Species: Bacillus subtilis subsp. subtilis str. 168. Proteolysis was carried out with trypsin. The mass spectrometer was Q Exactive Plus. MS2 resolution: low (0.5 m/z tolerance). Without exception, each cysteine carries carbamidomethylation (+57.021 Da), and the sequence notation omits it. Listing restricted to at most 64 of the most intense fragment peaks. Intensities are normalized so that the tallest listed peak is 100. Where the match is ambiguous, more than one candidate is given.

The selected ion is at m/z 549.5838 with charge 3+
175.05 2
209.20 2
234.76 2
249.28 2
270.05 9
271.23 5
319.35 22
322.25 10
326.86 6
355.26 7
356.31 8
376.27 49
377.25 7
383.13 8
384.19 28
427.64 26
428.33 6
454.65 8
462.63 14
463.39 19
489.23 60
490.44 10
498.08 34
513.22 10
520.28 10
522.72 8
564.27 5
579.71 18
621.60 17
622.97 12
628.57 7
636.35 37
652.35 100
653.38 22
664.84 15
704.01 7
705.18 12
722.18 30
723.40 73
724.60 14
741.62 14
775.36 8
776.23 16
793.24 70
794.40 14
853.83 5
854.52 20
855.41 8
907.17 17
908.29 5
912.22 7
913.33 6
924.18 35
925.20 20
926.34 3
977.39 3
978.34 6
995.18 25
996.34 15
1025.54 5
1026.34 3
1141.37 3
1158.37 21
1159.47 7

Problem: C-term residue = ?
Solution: K (lysine).

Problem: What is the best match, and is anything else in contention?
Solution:
  DNDDYVAMAYIGTAK	near certain

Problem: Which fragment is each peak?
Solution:
- y3, 319.35
- y4, 376.27
- y4 iso1, 377.25
- y8^2+, 427.64
- b8^2+, 462.63
- y9^2+, 463.39
- y5, 489.23
- b9^2+, 498.08
- y10^2+, 513.22
- b10^2+, 579.71
- b5, 622.97
- b11^2+, 636.35
- y6, 652.35
- y6 iso1, 653.38
- b12^2+, 664.84
- b6-NH3, 705.18
- b6, 722.18
- y7, 723.40
- y7 iso1, 724.60
- b7, 793.24
- b7 iso1, 794.40
- y8, 854.52
- y8 iso1, 855.41
- b8, 924.18
- b8 iso1, 925.20
- b9-H2O, 977.39
- b9-NH3, 978.34
- b9, 995.18
- b9 iso1, 996.34
- b10-NH3, 1141.37
- b10, 1158.37
- b10 iso1, 1159.47